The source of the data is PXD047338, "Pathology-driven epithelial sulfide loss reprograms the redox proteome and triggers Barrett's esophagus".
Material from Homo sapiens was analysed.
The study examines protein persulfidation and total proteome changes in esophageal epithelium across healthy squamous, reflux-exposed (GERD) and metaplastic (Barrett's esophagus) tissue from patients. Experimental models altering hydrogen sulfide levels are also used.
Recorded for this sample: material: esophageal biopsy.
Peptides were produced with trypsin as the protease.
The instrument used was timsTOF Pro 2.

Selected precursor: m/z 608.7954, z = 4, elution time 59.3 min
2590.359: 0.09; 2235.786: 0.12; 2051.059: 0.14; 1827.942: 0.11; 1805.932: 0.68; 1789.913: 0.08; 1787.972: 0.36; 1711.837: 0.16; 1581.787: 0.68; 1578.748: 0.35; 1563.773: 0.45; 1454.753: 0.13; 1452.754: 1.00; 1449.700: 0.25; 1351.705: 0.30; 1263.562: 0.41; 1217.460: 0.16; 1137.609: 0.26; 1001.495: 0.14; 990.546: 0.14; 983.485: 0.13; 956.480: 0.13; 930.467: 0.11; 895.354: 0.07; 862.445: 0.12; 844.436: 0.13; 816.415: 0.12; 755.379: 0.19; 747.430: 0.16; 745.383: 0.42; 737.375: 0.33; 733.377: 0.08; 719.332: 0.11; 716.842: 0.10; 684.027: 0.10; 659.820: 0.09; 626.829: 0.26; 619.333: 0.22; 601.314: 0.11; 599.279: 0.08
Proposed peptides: {"KFYQTSVESVDFANAPEESRK": "90%"}
Elemental formula: C107H162N28O37
Theoretical neutral mass: 2431.1656 Da
Error: -5.4 ppm
Explained intensity: 24%
Bond coverage: 7 of 20
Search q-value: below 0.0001
Species: Homo sapiens
Measured neutral mass: 2431.152 Da
Order taken from the database: K1-S6, S9-F12, P16-K21
Ion assignments: y6 (745.383) | y14 (1578.748) | b6-H2O (737.375) | y13 (1449.700) | b6 (755.379) | y9 (1001.495) | b8 (983.485) | y7 (816.415) | y8 (930.467) | y13-NH3 2+ (716.842) | int PEESR (599.279)
Probably co-isolated: ELETVDFKDKLEETK/3 at m/z 608.65, with y5 (619.333) | y6 (747.430) | y8 (990.546) | y11 (1351.705) | y12 (1452.754)